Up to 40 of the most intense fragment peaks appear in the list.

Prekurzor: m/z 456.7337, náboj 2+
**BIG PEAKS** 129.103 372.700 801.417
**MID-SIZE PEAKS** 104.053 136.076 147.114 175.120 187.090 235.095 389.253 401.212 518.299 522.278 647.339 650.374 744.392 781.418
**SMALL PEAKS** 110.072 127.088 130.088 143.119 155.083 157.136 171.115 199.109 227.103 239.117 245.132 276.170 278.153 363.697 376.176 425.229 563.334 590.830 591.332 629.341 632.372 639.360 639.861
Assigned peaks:
147.11,y1
278.15,y2
425.23,y3
522.28,y4
650.37,y5
781.42,y6
129.10,y1-18
130.09,y1-17
235.10,a2
104.05,immonium M
Candidate: MMKPFMK, firm
Modified residues: none | Elemental formula: C41H69N9O8S3 | Calculated monoisotopic mass: 911.4431 Da | Error: +10.6 ppm | Intensity explained: 29% | Bonds covered: 6 of 6 | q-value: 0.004 | Protein: S-adenosyl-L-methionine-dependent methyltransferase (DEACI_2811, A0A8S0X6D3) | Position in protein: 113-119 | Species: Acididesulfobacillus acetoxydans | Observed mass: 911.453 Da | Specificity: one end was not made by the enzyme

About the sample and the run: The sample was sourced from Acididesulfobacillus acetoxydans. Conditions of this sample: strain: DSM 29876; material: cells; medium: anoxic basal medium with glycerol and yeast extract; time: mid-exponential phase; treatment: nitrate as electron acceptor (20 mM nitrate). Protein cleavage by trypsin. MS instrument: Orbitrap Exploris 480 | fragmentation: HCD.